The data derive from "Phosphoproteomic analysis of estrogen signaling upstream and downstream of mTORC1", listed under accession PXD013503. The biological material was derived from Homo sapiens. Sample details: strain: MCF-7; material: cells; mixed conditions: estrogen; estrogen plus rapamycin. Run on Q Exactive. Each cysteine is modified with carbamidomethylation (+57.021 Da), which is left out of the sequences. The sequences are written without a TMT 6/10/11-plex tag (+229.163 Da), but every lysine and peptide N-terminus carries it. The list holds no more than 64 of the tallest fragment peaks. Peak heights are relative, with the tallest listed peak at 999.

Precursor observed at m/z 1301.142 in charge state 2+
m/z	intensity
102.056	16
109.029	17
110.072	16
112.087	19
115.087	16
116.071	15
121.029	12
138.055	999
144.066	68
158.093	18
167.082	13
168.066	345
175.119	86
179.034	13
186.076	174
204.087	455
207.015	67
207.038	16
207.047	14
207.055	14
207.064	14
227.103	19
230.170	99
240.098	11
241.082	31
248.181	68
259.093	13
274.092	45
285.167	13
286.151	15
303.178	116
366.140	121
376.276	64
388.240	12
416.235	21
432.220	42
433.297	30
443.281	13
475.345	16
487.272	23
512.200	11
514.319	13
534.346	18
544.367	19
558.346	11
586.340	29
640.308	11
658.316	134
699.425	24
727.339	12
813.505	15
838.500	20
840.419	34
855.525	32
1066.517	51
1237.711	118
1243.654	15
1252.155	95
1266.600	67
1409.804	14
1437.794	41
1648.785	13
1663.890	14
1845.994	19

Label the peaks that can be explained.
102.056 is imm. E, 112.087 is imm. R-17, 158.093 is y1-17, 175.119 is y1, 230.170 is cleaved tag, 285.167 is y2-18, 286.151 is y2-17, 303.178 is y2, 388.240 is a2, 416.235 is b2, 432.220 is y3, 487.272 is b3, 558.346 is a4, 586.340 is b4, 640.308 is y5-18, 658.316 is y5, 699.425 is b5, 727.339 is y6-98, 838.500 is b6-17, 840.419 is y7-98, 855.525 is b6, 1066.517 is y9-98, 1237.711 is b10, 1252.155 is parent-98^2, 1266.600 is y11-98, 1409.804 is a12, 1437.794 is b12, 1648.785 is y15-98, 1663.890 is b14, 1845.994 is b16-98

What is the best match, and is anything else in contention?
* GEAVLRPGLDAEPELS(ph)PEEQR (prob. 99%)